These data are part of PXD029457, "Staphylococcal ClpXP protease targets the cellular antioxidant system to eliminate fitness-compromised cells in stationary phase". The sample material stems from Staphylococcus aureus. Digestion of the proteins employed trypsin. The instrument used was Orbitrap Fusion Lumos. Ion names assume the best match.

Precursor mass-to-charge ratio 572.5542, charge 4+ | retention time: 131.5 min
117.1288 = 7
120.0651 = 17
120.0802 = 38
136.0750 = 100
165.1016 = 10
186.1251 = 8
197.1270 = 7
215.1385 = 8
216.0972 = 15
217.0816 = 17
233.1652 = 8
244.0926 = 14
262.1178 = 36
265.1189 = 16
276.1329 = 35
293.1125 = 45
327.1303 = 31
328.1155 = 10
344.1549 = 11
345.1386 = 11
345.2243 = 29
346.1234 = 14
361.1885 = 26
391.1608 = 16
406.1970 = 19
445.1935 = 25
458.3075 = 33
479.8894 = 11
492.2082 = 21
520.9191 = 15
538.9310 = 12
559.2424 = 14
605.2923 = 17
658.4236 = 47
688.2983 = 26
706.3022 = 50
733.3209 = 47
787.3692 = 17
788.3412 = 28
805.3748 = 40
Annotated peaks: 345.22 y3 +AVR, 458.31 y4 +I, 658.42 y6 +SL, 733.32 b8, 216.10 internal-SGA, 244.09 internal-GAD, 120.08 imm(F)
Top candidate: TPGFSGADLENLLNEASLIAVR
Certainty: about even, 60%